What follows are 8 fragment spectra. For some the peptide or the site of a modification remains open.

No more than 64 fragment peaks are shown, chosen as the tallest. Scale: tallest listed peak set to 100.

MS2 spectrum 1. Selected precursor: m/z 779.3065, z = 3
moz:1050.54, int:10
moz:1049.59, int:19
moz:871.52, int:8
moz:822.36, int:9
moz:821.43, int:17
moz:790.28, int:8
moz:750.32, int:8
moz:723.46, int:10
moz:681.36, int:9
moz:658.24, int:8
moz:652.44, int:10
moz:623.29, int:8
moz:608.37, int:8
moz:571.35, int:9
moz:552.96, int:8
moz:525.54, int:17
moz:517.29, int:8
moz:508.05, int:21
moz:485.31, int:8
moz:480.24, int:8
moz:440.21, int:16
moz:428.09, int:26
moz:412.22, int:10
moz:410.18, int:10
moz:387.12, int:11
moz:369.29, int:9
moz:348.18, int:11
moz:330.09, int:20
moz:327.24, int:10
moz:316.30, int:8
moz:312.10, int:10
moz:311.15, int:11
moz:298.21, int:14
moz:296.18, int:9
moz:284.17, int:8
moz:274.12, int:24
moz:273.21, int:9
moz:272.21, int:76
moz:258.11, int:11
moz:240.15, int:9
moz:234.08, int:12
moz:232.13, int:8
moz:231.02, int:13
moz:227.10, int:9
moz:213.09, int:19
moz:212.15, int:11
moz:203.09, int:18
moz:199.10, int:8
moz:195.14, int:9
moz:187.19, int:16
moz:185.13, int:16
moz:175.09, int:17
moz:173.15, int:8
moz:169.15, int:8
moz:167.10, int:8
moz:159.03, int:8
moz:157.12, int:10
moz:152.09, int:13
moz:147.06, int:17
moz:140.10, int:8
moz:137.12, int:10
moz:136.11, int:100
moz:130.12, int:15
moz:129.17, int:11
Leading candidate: RTS[Phospho]LPDAPVGMS[Phospho]PES[Phospho]PSDPR
Reliability: likely, 75%
Lower-ranked matches: RT[Phospho]SLPDAPVGMS[Phospho]PES[Phospho]PSDPR (unlikely, 15%)
Same sequence; the site is what is uncertain.
Protein's organism: Mus musculus
Interpreted peaks (top candidate):
y1	175.09
y2	272.21
y3	387.12
y5	571.35
b2	258.11
b3++	213.09
b6	750.32
b7	821.43
y1-H2O	157.12
b2-H2O	240.15
b4-H3PO4	440.21
a1	129.17
b7 isotope	822.36

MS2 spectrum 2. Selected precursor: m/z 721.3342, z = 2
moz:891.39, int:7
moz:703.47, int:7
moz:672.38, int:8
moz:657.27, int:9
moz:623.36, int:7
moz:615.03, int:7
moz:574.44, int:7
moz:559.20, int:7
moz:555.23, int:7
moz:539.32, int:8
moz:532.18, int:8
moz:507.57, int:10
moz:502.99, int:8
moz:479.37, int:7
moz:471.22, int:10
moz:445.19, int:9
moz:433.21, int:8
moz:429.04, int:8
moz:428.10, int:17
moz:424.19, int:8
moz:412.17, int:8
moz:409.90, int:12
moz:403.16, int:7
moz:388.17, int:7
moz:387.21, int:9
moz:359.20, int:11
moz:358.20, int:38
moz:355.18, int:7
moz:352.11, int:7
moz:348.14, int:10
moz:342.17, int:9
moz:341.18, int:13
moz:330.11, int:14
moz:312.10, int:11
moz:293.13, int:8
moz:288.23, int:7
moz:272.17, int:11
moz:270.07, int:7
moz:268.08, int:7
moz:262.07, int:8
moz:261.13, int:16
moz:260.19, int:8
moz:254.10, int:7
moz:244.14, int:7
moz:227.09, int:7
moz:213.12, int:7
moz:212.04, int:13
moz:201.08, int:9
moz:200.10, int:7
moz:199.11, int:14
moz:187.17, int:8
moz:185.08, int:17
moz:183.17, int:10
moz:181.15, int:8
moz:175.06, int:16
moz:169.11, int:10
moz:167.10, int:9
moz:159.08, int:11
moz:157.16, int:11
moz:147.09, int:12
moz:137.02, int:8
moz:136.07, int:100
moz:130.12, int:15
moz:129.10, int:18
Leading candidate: no confident match

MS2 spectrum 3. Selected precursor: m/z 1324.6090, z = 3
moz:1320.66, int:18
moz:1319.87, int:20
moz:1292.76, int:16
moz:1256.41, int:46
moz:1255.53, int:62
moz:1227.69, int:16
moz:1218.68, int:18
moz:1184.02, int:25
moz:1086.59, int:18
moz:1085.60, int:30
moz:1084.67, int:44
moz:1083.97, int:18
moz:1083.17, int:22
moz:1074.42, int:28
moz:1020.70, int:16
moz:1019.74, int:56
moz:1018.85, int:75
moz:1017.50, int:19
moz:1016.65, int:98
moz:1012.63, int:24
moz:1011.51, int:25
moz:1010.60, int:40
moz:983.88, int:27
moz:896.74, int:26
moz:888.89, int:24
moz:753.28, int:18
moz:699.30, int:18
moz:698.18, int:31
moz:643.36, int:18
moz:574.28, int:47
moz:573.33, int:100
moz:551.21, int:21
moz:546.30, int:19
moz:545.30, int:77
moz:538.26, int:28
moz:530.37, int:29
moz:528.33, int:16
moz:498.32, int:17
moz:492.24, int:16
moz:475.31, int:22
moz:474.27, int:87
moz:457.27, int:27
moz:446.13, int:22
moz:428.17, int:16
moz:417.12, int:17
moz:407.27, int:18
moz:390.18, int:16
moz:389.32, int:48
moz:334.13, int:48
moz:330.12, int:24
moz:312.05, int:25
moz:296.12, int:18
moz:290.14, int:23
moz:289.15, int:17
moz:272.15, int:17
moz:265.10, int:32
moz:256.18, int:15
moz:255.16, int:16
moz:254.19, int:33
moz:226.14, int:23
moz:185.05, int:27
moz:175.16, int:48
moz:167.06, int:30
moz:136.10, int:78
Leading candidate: unknown

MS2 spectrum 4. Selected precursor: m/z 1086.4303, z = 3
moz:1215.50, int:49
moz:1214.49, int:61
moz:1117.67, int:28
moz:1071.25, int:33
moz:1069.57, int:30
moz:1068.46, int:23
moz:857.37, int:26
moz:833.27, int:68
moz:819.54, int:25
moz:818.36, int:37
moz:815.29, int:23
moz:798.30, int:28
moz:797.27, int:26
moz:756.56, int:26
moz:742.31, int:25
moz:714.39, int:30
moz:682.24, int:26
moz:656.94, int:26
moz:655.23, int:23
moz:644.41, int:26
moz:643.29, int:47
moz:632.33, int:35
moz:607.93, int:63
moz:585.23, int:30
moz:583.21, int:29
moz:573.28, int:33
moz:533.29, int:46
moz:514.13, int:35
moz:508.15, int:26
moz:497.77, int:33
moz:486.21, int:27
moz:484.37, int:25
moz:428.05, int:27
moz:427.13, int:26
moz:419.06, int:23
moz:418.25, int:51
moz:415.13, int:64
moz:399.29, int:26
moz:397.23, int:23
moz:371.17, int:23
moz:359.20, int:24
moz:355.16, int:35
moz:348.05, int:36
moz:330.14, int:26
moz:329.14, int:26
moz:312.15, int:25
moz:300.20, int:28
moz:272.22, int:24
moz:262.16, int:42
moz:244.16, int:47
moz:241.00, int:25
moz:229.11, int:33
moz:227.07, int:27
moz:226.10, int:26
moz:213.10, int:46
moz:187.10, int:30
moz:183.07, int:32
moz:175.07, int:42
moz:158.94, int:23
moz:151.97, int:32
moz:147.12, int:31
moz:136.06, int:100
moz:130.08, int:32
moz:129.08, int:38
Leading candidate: none found

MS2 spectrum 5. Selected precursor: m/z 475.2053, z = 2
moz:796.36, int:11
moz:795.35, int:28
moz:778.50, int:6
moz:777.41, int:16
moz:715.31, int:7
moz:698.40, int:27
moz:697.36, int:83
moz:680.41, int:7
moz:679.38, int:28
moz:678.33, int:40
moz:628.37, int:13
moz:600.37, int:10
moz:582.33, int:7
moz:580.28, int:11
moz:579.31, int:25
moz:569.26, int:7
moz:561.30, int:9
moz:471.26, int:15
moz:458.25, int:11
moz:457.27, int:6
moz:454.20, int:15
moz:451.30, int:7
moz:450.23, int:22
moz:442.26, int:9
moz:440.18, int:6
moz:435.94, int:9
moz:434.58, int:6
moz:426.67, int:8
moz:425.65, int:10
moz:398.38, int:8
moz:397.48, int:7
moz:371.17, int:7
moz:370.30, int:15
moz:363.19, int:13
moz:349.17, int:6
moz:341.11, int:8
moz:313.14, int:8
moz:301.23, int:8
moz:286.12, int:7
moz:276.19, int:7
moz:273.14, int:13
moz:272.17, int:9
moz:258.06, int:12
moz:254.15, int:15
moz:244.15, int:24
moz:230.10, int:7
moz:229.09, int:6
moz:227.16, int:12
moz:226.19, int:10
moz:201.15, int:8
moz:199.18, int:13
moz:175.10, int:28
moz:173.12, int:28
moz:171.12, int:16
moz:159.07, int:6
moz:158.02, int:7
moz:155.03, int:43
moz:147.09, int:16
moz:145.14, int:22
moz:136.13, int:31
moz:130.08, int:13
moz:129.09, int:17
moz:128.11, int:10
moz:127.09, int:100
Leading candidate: GPPETGS[Phospho]PK
Reliability: probable, 95%
Modified residues: phosphorylation on S7 | Theoretical neutral mass: 948.3954 Da | Error: +0.7 ppm | Explained intensity: 41% | Protein's organism: Mus musculus | Residues whose order the peaks leave open: G1-P2, P3-E4, T5-S7
Interpreted peaks:
y1	147.09
y2	244.15
y5	569.26
y7	795.35
y7++	398.38
b2	155.03
y1-H2O	129.09
y2-NH3	227.16
y3-H3PO4	313.14
y5-H3PO4	471.26
y6-H3PO4	600.37
y7-H3PO4	697.36
y7-H3PO4++	349.17
b4-H2O	363.19
a2	127.09
a5	454.20
y7 isotope	796.36

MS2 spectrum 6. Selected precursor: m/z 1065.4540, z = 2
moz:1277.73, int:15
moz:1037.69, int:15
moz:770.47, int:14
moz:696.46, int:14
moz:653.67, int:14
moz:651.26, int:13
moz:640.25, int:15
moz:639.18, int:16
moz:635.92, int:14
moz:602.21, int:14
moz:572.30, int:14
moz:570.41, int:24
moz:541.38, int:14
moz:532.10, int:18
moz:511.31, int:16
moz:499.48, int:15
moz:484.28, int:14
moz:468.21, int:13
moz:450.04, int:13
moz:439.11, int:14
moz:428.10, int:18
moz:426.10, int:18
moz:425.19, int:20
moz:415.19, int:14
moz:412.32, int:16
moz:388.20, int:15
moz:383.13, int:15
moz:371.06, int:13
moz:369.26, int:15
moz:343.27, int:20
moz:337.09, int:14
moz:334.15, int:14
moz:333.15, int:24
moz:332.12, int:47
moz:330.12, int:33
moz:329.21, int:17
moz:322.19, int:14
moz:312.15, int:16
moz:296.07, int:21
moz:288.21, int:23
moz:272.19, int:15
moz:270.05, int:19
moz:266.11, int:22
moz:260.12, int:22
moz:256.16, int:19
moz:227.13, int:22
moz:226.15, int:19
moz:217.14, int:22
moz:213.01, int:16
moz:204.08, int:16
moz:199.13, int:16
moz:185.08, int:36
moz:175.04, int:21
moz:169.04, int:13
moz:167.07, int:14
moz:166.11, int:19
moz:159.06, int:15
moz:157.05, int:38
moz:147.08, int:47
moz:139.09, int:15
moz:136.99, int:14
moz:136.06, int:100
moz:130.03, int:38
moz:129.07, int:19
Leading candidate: none found

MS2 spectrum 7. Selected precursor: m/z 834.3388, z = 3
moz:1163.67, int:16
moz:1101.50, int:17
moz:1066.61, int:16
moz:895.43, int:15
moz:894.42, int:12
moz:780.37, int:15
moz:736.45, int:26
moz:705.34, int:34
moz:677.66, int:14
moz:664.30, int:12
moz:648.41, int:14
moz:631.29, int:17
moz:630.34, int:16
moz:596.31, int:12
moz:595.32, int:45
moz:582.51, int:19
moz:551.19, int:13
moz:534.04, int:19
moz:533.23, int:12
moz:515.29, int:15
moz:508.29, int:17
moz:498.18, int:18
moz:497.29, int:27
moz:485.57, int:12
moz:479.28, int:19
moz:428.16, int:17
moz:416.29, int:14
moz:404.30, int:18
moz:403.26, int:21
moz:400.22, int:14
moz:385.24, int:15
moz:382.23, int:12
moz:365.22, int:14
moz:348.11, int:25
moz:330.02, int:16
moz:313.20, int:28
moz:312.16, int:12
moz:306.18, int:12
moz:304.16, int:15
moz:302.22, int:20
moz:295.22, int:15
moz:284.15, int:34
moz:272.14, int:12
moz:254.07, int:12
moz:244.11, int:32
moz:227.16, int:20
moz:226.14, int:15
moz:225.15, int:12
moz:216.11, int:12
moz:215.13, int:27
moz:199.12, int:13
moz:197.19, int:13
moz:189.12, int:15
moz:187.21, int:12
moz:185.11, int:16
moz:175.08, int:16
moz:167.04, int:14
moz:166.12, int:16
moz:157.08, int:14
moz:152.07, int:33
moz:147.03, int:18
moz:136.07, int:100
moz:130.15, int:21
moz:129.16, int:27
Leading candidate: unknown

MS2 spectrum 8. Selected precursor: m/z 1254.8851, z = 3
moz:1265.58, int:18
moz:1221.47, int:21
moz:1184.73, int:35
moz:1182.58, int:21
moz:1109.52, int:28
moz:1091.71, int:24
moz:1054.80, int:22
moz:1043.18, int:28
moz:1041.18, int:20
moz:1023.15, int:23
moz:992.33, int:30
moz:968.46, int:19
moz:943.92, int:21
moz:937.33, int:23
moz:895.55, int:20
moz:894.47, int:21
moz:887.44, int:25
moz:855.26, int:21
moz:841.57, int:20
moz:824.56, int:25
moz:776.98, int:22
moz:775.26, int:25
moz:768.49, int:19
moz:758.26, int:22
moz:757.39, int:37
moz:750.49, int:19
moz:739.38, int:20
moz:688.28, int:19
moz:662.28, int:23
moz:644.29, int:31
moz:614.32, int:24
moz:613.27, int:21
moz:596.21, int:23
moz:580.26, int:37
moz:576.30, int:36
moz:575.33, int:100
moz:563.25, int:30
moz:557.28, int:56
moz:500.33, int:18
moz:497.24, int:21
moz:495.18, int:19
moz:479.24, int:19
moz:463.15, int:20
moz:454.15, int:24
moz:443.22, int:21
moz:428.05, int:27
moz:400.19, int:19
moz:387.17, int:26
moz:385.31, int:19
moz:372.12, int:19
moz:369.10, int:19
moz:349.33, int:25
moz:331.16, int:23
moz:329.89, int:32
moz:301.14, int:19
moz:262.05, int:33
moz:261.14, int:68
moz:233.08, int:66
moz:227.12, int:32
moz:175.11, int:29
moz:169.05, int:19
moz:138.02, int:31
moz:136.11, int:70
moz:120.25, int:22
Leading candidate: unassigned

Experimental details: The sample analysed here came from Mus musculus. For these measurements the instrument was Orbitrap Fusion Lumos. Fragments were measured at unit resolution, so match them within 0.5 m/z.